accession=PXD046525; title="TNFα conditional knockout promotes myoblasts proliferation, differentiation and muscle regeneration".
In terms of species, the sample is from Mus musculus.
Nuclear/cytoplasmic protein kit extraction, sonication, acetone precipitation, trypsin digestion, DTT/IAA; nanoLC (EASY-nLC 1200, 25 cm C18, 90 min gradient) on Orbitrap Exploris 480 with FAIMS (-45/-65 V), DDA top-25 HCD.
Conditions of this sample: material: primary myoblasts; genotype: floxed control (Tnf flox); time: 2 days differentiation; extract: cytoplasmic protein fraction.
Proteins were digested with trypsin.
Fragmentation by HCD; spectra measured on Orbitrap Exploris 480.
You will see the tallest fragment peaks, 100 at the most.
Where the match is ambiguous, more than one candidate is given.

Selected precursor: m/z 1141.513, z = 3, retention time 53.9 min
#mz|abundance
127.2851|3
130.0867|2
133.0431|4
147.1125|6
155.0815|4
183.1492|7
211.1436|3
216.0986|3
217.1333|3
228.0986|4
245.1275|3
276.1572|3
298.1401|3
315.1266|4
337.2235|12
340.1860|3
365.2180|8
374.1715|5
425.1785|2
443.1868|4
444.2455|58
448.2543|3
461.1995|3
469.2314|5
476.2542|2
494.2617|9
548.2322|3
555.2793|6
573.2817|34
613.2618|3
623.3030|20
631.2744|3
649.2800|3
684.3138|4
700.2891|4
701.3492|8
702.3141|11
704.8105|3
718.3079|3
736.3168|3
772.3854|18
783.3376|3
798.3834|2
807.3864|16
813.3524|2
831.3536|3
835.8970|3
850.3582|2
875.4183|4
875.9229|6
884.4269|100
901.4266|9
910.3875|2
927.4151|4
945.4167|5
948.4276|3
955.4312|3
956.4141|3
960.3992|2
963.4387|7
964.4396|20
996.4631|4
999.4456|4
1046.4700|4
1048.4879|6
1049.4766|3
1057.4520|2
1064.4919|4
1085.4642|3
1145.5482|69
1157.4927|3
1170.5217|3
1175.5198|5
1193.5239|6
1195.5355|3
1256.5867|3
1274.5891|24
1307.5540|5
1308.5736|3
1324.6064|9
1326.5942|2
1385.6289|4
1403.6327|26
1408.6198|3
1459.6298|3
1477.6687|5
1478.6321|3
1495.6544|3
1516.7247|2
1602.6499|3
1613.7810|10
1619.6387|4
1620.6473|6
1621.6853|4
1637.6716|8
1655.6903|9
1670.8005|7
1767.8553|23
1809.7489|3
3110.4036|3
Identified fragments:
y1: 147.1125
y2: 276.1572
y4: 444.2455
y5: 573.2817
y6: 701.3492
y7: 772.3854
y8: 901.4266
y9: 1048.4879
y10: 1145.5482
y11: 1274.5891
y12: 1403.6327
y12^2: 702.3141
y13: 1516.7247
y14: 1613.7810
y14^2: 807.3864
y15: 1670.8005
y15^2: 835.8970
y16: 1767.8553
y16^2: 884.4269
y17^2: 964.4396
b5: 461.1995
b6: 548.2322
b7: 649.2800
b8: 736.3168
b10: 850.3582
b11: 963.4387
b12: 1064.4919
b13: 1193.5239
b14: 1307.5540
b15: 1408.6198
b16: 1495.6544
b17: 1655.6903
b19: 1809.7489
y1-NH3: 130.0867
y5-H2O: 555.2793
y6-NH3: 684.3138
y11-H2O: 1256.5867
y12-H2O: 1385.6289
y14-H2O^2: 798.3834
y16-H2O^2: 875.4183
y16-NH3^2: 875.9229
y17-H2O^2: 955.4312
y18-NH3^2: 999.4456
y19-H2O^2: 1049.4766
b3-H2O: 228.0986
b4-H2O: 315.1266
b5-H2O: 443.1868
b7-H2O: 631.2744
b8-H2O: 718.3079
b11-H2O: 945.4167
b12-H2O: 1046.4700
b13-H2O: 1175.5198
b16-H2O: 1477.6687
b16-NH3: 1478.6321
b17-H2O: 1637.6716
int. PG: 155.0815
int. PI-CO: 183.1492
int. PI: 211.1436
int. SQ: 216.0986
int. PF-CO: 217.1333
int. PF: 245.1275
int. EPA: 298.1401
int. PIE: 340.1860
int. PGPI: 365.2180
int. EPF: 374.1715
int. PIEE: 469.2314
int. PGPIE: 494.2617
int. PGPIEE: 623.3030
imm(C(cam)): 133.0431
Potential peptides:
- GSTSQSTSGGLTENTSC(+57.02)PGPIEEPFEAQEPAEK (0.99)
Molecular formula: C141H220N38O59S | Intensity explained: 86% | Bond coverage: 26 of 32 | Measured neutral mass: 3421.517 Da | Order not shown by the fragments: G1-Q5, P30-A31